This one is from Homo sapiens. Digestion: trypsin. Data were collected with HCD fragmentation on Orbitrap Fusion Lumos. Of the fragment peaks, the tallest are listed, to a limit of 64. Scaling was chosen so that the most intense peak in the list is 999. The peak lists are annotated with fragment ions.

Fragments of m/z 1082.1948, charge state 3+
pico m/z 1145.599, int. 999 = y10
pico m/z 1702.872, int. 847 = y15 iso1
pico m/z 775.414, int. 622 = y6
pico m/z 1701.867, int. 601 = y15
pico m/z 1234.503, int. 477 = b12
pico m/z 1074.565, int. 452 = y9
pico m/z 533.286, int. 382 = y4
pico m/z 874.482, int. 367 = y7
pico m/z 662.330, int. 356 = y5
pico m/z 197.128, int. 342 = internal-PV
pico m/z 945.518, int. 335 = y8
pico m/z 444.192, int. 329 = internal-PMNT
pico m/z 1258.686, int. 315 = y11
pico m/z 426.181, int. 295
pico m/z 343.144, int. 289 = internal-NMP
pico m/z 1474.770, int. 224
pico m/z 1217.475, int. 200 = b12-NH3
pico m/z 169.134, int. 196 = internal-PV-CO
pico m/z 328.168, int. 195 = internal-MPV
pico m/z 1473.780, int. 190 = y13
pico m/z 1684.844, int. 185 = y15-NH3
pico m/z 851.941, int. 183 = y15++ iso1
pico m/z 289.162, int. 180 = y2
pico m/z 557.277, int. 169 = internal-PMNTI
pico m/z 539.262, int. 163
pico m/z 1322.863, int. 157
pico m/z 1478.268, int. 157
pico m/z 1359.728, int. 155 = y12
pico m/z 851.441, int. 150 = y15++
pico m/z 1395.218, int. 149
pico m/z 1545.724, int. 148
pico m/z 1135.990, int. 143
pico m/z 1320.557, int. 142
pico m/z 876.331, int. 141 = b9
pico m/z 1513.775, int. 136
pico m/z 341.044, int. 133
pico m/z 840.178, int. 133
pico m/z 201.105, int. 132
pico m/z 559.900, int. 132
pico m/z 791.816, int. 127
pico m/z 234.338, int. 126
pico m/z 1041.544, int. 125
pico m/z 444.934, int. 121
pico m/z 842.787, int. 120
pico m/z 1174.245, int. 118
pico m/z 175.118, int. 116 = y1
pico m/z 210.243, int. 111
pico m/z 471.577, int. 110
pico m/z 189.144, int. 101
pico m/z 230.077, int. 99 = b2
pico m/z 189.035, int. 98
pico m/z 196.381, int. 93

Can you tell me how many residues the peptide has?
30 residues.

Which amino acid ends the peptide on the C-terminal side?
Arginine (R).

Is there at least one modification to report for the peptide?
No, none.

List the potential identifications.
#1 DNADSSNTALNMPVIPMNTIAEAVIEMINR	very high

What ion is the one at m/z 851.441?
The peak at m/z 851.441 is the ion y15++, which here means the last 15 residues (PMNTIAEAVIEMINR), charge 2+.

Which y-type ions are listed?
y1, y2, y4, y5, y6, y7, y8, y9, y10, y11, y12, y13 and y15.

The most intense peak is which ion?
m/z 1145.599: y10, the last 10 residues (AEAVIEMINR), charge 1+.